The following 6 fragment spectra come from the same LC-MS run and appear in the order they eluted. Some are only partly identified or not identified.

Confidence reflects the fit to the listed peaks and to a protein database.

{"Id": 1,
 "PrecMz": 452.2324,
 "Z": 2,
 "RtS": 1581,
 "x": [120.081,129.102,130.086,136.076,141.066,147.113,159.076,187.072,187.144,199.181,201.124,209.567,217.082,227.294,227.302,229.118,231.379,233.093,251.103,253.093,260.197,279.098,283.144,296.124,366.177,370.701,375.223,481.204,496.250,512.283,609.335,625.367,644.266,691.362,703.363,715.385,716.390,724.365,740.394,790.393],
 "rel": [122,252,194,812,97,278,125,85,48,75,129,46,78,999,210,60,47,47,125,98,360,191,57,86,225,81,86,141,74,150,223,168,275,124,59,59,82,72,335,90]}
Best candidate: DIHDYIK (90%)
Formula: C41H62N10O13
Monoisotopic mass: 902.4498 Da
Mass error: +0.5 ppm
Explained intensity: 40%
Assignments: imm. Y (136.076); y2 (260.197); y1 (147.113); b5 (644.266); y1-H2O (129.102); b3 (366.177); y1-NH3 (130.086); b4 (481.204); a2 (201.124); b2 (229.118)

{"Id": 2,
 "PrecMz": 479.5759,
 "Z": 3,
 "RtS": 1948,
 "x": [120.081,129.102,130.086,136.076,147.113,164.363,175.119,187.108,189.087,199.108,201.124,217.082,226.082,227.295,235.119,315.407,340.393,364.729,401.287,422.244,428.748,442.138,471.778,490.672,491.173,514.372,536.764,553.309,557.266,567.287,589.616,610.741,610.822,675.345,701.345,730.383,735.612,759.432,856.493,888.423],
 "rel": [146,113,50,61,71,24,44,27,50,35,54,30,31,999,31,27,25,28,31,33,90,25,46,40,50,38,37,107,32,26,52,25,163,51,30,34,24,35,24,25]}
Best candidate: SEDYVDIVQGRR (99%)
Formula: C60H97N19O22
Monoisotopic mass: 1435.7056 Da
Mass error: +0.2 ppm
Explained intensity: 21%
Assignments: y10++ (610.822); y9++ (553.309); imm. Y (136.076); y11++ (675.345); a2 (189.087); y8++ (471.778); y1 (175.119); y7++ (422.244); b2 (217.082); y6++ (364.729)

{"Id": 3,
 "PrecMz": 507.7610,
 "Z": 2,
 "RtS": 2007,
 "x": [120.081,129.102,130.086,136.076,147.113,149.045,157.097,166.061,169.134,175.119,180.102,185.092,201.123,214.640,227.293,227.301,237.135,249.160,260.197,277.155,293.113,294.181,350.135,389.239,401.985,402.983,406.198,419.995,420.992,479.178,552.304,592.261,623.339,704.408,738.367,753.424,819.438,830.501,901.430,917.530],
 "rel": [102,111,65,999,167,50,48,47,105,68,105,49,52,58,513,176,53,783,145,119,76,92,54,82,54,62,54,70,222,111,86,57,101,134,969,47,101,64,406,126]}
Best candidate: LYDAYELK (99%)
Formula: C48H71N9O15
Monoisotopic mass: 1013.5070 Da
Mass error: +0.5 ppm
Explained intensity: 64%
Assignments: imm. Y (136.076); y6 (738.367); a2 (249.160); y7 (901.430); y1 (147.113); y2 (260.197); b2 (277.155); y1-H2O (129.102); int DAYE (479.178); y5 (623.339); y4 (552.304); y3 (389.239); int YE (293.113); y1-NH3 (130.086); int YEL (406.198); int YDA (350.135)

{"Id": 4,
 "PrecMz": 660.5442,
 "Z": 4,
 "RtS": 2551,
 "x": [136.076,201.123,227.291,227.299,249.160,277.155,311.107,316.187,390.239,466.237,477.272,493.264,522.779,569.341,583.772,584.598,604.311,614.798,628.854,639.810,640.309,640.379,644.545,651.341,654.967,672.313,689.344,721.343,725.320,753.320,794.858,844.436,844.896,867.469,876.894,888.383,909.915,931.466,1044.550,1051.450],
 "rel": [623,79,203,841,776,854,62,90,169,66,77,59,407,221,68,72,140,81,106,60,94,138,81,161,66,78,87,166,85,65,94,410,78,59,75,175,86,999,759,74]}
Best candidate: GDHTTGVGYYM(ox)YIEASHM(ox)VYGQK (60%)
Assignments: imm. Y (136.076); b9 (888.383); y12++ (721.343); y13++ (794.858); y11++ M+1 (640.309); y12-CH4SO++ (689.344); b8 (725.320); p-CH4SO++++ (644.545); b10 (1051.450); y14+++ (584.598); y11++ (639.810)

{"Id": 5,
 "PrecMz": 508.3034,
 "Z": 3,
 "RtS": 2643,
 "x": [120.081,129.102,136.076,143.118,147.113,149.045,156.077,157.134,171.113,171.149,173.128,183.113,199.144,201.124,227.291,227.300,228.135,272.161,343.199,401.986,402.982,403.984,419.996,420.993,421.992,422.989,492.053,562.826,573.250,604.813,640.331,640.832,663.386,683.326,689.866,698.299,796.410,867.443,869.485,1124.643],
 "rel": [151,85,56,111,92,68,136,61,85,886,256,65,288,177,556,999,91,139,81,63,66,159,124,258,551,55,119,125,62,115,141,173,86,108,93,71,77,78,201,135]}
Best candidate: VVTVAALGTNISIHK (90%)
Formula: C68H119N19O20
Monoisotopic mass: 1521.8879 Da
Mass error: +0.3 ppm
Explained intensity: 28%
Assignments: a2 (171.149); b2 (199.144); y8 (869.485); int TVA (272.161); y11 (1124.643); y11++ (562.826); y1 (147.113); y1-H2O (129.102); int TVAA (343.199)

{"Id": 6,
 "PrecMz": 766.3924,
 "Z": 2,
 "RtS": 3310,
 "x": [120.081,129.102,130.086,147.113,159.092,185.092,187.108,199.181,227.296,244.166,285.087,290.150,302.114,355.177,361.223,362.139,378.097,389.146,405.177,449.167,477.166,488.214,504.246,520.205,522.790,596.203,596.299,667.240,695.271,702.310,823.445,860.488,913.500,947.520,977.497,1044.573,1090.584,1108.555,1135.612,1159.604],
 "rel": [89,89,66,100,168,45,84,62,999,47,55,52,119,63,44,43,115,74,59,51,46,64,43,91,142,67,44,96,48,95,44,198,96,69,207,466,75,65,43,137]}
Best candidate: VSWDPSPSPVLGYK (90%)
Formula: C72H106N16O21
Monoisotopic mass: 1530.7718 Da
Mass error: -1.0 ppm
Explained intensity: 38%
Assignments: y10 (1044.573); y8 (860.488); imm. W (159.092); y10++ (522.790); y11 (1159.604); y1 (147.113); y1-H2O (129.102); b2 (187.108); int SWD (389.146); y9 (947.520); y1-NH3 (130.086); b4 (488.214); b3-H2O (355.177)
Likely interfering peptide: IITHPNFNGNTLDNDIM(ox)LIK [z=3] - b7 (823.445); y8 (977.497); y9 (1090.584); b10 (1108.555)

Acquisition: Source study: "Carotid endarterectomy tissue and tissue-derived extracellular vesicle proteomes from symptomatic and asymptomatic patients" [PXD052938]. The sample was taken from Homo sapiens. The proteins were cleaved with trypsin. MS2 spectra: HCD, acquired on Orbitrap Exploris 480.